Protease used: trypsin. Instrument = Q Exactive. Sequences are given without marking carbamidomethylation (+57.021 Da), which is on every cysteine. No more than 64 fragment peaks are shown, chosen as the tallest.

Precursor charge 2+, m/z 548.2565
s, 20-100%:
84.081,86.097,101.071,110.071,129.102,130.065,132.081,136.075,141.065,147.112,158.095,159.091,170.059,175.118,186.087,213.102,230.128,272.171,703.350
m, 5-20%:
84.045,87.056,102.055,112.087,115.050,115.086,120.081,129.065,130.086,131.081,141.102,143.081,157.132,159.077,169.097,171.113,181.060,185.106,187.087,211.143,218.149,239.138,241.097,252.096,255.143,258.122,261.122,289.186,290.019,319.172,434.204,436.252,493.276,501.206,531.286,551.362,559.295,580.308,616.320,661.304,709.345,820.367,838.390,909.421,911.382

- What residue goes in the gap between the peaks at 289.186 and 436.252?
  The step is 147.066; phenylalanine (F) has residue mass 147.068 and matches it.

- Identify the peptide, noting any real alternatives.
  WAEESGFAAK, probability 0.99

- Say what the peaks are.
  {"E-H2O immonium": 84.045, "K-NH3 immonium": 84.081, "E immonium": 102.055, "F immonium": 120.081, "y1-H2O": 129.102, "y1-NH3": 130.086, "y1": 147.112, "W immonium": 159.091, "y2": 218.149, "a2": 230.128, "b2": 258.122, "y3": 289.186, "y4": 436.252, "y5": 493.276, "y6": 580.308, "y7": 709.345, "y8": 838.390, "y9": 909.421}